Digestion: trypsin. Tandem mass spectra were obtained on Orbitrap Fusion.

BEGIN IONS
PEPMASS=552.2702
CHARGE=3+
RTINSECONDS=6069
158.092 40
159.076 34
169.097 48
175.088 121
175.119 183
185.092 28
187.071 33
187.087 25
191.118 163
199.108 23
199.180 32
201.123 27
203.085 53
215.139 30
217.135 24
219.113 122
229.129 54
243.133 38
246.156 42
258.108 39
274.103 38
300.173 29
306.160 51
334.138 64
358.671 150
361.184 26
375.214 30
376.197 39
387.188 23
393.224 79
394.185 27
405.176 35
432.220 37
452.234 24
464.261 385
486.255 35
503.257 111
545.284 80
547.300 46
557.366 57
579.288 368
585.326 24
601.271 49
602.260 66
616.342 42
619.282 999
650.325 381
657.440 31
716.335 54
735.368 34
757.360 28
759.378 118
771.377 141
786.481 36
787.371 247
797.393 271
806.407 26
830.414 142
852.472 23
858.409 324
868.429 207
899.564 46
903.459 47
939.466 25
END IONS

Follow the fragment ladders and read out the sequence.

Taking the precursor at m/z 552.2702 with its charge of 3+, we get a neutral mass of 1653.789 Da.

y ladder, read from the C-terminal end, beginning with water plus a proton (19.018):
y1 175.119: +156.101 = R
y2 246.156: +71.037 = A
y3 393.224: +147.068 = F
y4 464.261: +71.037 = A
y5 579.288: +115.027 = D
y6 650.325: +71.037 = A
y7 797.393: +147.068 = F
y8 868.429: +71.036 = A
y9 939.466: +71.037 = A
Final y -> MH+: 715.33 = a gap (residues unknown)

b series from the N-terminal end, starting value H+ (1.007):
b ion 375.214: +374.207 = a gap (residues unknown)
b ion 619.282: +244.068 = a gap, perhaps D + E
b ion 716.335: +97.053 = P
b ion 787.371: +71.036 = A
b ion 858.409: +71.038 = A

What the steps support is (374.207 Da)(244.068 Da)PAAFADAFAR; they leave the rest open.

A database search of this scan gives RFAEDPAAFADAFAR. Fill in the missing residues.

RFA weighs 374.207, for the gap of 374.207.
ED weighs 244.070, for the gap of 244.068.
Peptide mass: 1653.790 Da (calculated).

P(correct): 0.99
Peak assignments: 619.282 [b5]; 464.261 [y4]; 650.325 [y6]; 579.288 [y5]; 858.409 [b8]; 797.393 [y7]; 787.371 [b7]; 868.429 [y8]; 175.119 [y1]; 191.118 [int FA-CO]; 358.671 [b6++]; 830.414 [a8]; 219.113 [int FA]; 759.378 [a7]; 393.224 [y3]; 602.260 [b5-NH3]; 334.138 [int FAD]; 229.129 [y2-NH3]; 716.335 [b6]; 601.271 [b5-H2O]; 169.097 [int PA]; 246.156 [y2]; 158.092 [y1-NH3]; 258.108 [int ADA]; 376.197 [y3-NH3]; 405.176 [int AFAD]; 159.076 [int AD-CO]; 187.071 [int AD]; 375.214 [b3]; 394.185 [b7++]; 361.184 [int AAFA]; 939.466 [y9]